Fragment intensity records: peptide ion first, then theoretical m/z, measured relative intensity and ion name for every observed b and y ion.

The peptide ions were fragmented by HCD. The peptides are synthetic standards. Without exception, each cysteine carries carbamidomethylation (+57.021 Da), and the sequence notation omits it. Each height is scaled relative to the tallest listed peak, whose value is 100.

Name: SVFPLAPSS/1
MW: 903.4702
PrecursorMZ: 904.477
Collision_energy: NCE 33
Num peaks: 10
187.108 16 b2
193.082 8 y2
290.135 100 y3
334.176 23 b3
361.172 48 y4
431.229 27 b4
544.313 13 b5
571.309 47 y6
615.350 15 b6
718.377 12 y7

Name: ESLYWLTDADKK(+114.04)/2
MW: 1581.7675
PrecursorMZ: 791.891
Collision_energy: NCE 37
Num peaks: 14
217.082 53 b2
261.156 48 y1
330.166 49 b3
389.251 100 y2
493.229 9 b4
504.278 43 y3
575.315 46 y4
679.309 10 b5
690.342 35 y5
791.389 80 y6
792.393 20 b6
904.473 66 y7
1090.553 39 y8
1253.616 12 y9

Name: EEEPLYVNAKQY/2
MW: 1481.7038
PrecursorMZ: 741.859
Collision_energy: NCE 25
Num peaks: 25
182.081 11 y1
259.092 40 b2
310.140 18 y2
388.135 33 b3
438.235 22 y3
443.227 2 y7++
485.188 2 b4
499.769 1 y8++
509.272 15 y4
548.295 100 y9++
598.272 10 b5
612.817 12 y10++
623.315 63 y5
651.322 5 b11++
722.383 56 y6
761.335 16 b6
860.404 12 b7
885.446 44 y7
974.447 2 b8
998.531 8 y8
1045.484 5 b9
1095.583 78 y9
1173.579 3 b10
1224.626 10 y10
1301.637 2 b11

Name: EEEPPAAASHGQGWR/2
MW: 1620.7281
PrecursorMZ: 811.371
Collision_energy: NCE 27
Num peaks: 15
259.092 3 b2
388.135 1 b3
569.281 3 y11++
603.300 4 y5
617.807 100 y12++
653.278 1 b6
682.329 7 y13++
724.315 3 b7
740.359 3 y6
795.352 3 b8
827.391 5 y7
898.428 8 y8
969.465 5 y9
1137.555 8 y11
1234.608 5 y12

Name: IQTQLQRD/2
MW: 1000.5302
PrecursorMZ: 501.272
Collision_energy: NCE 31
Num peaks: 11
242.150 30 b2
290.146 6 y2
343.198 5 b3
380.701 1 y6++
418.204 13 y3
444.730 3 y7++
471.256 2 b4
531.289 17 y4
659.347 16 y5
760.395 100 y6
888.453 12 y7

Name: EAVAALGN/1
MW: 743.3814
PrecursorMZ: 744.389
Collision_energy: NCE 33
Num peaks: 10
133.061 26 y1
190.082 55 y2
201.087 78 b2
300.155 75 b3
303.166 44 y3
371.193 89 b4
374.203 19 y4
442.230 100 b5
445.241 8 y5
555.314 12 b6

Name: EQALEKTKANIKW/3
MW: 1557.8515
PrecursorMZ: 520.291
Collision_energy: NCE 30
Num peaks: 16
205.097 46 y1
258.108 25 b2
329.146 5 b3
333.192 20 y2
430.753 5 y7++
446.276 3 y3
494.801 14 y8++
559.322 33 y9++
560.319 27 y4
613.841 4 b11++
615.864 37 y10++
631.356 14 y5
651.382 100 y11++
677.888 36 b12++
759.451 5 y6
860.499 9 y7

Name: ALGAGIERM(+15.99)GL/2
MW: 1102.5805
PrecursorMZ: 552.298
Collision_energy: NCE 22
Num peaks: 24
132.102 1 y1
185.128 43 b2
189.123 3 y2
242.150 30 b3
313.187 32 b4
336.159 5 y3
370.208 13 b5
396.208 6 y7++
431.726 8 y8++
458.239 9 b9++
460.237 100 y9++
483.293 20 b6
486.750 13 b10++
492.260 15 y4
516.779 22 y10++
612.335 6 b7
621.302 51 y5
734.387 14 y6
768.436 4 b8
791.408 69 y7
862.445 13 y8
915.472 3 b9
919.467 77 y9
972.493 1 b10

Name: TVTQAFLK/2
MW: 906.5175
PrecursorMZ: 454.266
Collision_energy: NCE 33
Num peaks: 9
147.113 90 y1
201.123 28 b2
260.197 55 y2
354.208 2 y6++
407.265 20 y3
478.302 28 y4
606.361 9 y5
707.409 100 y6
806.477 4 y7

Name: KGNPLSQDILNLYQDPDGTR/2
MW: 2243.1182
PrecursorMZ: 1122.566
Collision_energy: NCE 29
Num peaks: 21
175.119 7 y1
300.167 13 b3
333.188 39 y3
510.303 10 b5
545.268 100 y5
597.336 5 b6
660.295 10 y6
725.394 5 b7
788.353 8 y7
840.421 15 b8
951.417 14 y8
953.505 8 b9
972.987 8 y17++
1064.501 6 y9
1066.589 7 b10
1178.544 11 y10
1180.632 4 b11
1291.628 10 y11
1293.716 3 b12
1404.712 4 y12
1519.739 3 y13

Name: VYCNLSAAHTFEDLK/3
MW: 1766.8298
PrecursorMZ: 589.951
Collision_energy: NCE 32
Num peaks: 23
147.113 43 y1
260.197 100 y2
263.139 29 b2
375.224 14 y3
423.170 7 b3
445.224 6 y7++
480.743 4 y8++
504.266 8 y4
516.261 8 y9++
559.777 30 y10++
616.320 17 y11++
651.335 15 y5
673.341 29 y12++
737.329 4 b6
752.383 32 y6
753.356 82 y13++
834.888 30 y14++
889.441 28 y7
960.479 24 y8
1031.516 28 y9
1118.548 63 y10
1231.632 14 y11
1345.675 7 y12

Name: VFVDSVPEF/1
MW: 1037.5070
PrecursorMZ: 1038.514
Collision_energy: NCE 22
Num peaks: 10
247.144 3 b2
346.213 4 b3
392.182 75 y3
461.239 9 b4
491.250 5 y4
548.271 40 b5
647.340 100 b6
693.309 1 y6
792.377 2 y7
873.435 2 b8

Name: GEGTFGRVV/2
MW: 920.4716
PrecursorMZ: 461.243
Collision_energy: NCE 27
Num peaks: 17
118.086 3 y1
187.071 43 b2
217.155 2 y2
244.093 10 b3
289.176 7 y5++
339.700 3 y6++
345.140 9 b4
368.211 2 y7++
373.256 3 y3
402.704 2 b8++
430.277 48 y4
492.209 1 b5
577.346 74 y5
678.393 17 y6
705.331 4 b7
735.415 100 y7
804.400 4 b8